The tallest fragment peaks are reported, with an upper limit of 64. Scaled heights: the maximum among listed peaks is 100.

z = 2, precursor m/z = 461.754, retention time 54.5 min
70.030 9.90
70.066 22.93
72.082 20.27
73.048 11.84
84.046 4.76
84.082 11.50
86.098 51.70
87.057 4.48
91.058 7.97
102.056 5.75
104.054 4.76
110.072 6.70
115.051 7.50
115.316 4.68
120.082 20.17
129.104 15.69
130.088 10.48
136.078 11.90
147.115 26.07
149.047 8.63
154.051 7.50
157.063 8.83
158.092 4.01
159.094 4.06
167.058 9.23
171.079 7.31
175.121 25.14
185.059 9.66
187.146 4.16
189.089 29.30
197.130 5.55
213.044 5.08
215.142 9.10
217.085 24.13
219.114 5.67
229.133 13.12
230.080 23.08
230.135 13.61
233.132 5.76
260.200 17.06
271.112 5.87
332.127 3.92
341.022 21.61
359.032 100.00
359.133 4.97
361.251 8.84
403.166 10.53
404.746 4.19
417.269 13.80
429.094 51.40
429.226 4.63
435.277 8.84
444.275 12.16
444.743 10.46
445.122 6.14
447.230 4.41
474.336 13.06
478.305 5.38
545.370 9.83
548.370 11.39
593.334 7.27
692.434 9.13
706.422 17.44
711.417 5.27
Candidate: SELDAFLK
Reliability: 99%
Mods: none
Calculated mass: 921.4807 Da
Bonds covered: 5 of 7
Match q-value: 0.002
From protein: Proteasome activator complex subunit 1 (PSME1, Q06323)
Location: 38-45
Precursor neutral mass: 921.493 Da
What each peak is:
mz,ion
86.098,imm(L/I)
189.089,a2
147.115,y1
217.085,b2
120.082,imm(F)
706.422,y6
260.200,y2
129.104,y1-H2O
84.082,imm(K-NH3)
130.088,y1-NH3
593.334,y5
102.056,imm(E)
478.305,y4
84.046,imm(E-H2O)
447.230,int LDAF

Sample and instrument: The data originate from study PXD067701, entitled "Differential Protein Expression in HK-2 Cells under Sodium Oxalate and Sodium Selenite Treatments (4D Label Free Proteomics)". Species sampled: Homo sapiens. Conditions of this sample: strain: HK-2; material: cells; treatment: sodium oxalate. The enzyme used for digestion was trypsin. Instrument = Q Exactive; fragmentation = HCD.